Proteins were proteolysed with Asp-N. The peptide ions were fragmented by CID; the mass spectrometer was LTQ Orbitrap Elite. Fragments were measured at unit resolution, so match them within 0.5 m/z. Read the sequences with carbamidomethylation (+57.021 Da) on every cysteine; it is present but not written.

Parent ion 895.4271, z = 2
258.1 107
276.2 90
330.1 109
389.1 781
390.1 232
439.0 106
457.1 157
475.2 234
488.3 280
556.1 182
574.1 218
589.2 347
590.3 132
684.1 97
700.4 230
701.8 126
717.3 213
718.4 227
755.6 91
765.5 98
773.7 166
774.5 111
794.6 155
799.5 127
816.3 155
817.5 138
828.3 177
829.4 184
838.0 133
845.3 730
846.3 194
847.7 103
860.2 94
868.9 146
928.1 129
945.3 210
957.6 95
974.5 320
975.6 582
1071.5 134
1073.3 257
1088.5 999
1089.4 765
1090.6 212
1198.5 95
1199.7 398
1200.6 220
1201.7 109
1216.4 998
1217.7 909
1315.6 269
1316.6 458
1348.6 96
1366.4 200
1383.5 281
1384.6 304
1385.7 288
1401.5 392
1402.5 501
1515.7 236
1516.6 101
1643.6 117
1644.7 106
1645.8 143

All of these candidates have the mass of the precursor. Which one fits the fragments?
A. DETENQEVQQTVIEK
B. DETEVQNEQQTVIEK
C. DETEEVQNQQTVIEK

B, which is DETEVQNEQQTVIEK. Match counts for b and y ions: 16 for A, 20 for B and 15 for C.

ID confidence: high, 99%
What each peak is: 258.1: y(2)-H2O, 276.2: y(2), 389.1: y(3), 390.1: y(3) 13C, 457.1: b(4)-H2O, 475.2: b(4), 488.3: y(4), 556.1: b(5)-H2O, 574.1: b(5), 589.2: y(5), 590.3: y(5) 13C, 684.1: b(6)-H2O, 717.3: y(6), 773.7: y(13)²⁺, 816.3: b(7), 828.3: y(7)-NH3, 838.0: y(14)²⁺, 845.3: y(7), 846.3: y(7) 13C, 945.3: b(8), 974.5: y(8), 1071.5: y(9)-NH3, 1073.3: b(9), 1088.5: y(9), 1089.4: y(9) 13C, 1198.5: y(10)-H2O, 1216.4: y(10), 1315.6: y(11), 1383.5: b(12)-H2O, 1401.5: b(12), 1643.6: b(14), 1644.7: b(14) 13C